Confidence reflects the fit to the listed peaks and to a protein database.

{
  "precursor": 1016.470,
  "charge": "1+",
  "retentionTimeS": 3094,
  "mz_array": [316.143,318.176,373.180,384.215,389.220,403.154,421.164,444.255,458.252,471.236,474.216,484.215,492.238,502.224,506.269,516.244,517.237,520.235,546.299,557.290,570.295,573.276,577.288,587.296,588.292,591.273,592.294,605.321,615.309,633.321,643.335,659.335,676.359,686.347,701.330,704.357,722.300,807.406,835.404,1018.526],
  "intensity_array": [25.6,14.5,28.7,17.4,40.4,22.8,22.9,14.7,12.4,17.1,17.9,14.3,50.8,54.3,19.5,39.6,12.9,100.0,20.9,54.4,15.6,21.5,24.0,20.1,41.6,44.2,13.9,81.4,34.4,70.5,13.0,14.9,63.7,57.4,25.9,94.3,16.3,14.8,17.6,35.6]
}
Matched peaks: 316.14: b_3; 318.18: FGI internal; 389.22: FGIA internal; 492.24: a_5; 502.22: b_5-H2O; 520.24: b_5; 605.32: a_6; 615.31: b_6-H2O; 633.32: b_6; 676.36: a_7; 686.35: b_7-H2O; 701.33: y_6; 704.36: b_7; 807.41: a_8; 835.40: b_8
Top hit: SEVFGIAMY (99%)
Chemical formula: C47H69N9O14S
Intensity explained: 56%
Cleavages seen: 5 of 8
Observed mass: 1015.463 Da

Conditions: The sample was taken from Homo sapiens. Experimental condition: material: pleural effusion cells; clinical group: epithelioid malignant pleural mesothelioma; extract: HLA class I peptides (W6/32 immunoprecipitation). There was no protease digestion in this experiment. Data acquired on Bruker Daltonics timsTOF series.